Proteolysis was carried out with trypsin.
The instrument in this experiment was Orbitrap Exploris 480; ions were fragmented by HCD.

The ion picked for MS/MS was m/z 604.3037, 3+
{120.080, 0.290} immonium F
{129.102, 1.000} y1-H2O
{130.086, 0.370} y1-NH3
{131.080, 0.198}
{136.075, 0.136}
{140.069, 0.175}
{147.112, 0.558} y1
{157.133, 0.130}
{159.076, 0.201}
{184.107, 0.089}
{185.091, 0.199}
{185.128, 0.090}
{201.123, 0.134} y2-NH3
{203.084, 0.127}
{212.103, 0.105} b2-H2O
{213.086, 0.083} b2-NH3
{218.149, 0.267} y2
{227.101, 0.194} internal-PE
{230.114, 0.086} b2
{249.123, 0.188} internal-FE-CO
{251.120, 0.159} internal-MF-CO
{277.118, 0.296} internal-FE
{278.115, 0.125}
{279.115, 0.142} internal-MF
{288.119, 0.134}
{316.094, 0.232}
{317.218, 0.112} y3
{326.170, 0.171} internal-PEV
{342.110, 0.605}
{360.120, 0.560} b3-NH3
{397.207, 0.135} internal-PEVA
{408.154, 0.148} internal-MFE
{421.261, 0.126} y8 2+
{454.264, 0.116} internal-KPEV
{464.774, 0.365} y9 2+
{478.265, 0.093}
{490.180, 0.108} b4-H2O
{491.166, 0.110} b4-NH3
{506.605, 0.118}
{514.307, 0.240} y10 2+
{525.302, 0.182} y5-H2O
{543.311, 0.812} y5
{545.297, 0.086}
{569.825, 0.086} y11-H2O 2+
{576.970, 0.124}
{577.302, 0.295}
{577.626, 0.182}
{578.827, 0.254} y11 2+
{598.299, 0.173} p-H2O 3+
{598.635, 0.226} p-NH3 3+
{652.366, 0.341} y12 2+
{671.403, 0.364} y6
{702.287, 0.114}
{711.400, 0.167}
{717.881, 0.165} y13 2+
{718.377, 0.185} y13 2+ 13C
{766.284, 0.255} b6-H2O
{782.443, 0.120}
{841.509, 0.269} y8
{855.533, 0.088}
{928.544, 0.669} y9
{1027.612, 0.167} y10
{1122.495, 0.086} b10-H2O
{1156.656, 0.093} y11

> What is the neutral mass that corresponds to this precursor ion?
The value is 1809.889 Da, the product of (m/z − 1.00728) and 3.

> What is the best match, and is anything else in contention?
QTM(ox)MFEVSGIKPEVAK, probability 98%

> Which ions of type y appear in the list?
y1, y2, y3, y5, y6, y8, y9, y10, y11, y12 and y13.

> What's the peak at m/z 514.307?
That's y10 2+ at m/z 514.307, in other words the last 10 residues (VSGIKPEVAK), charge 2+.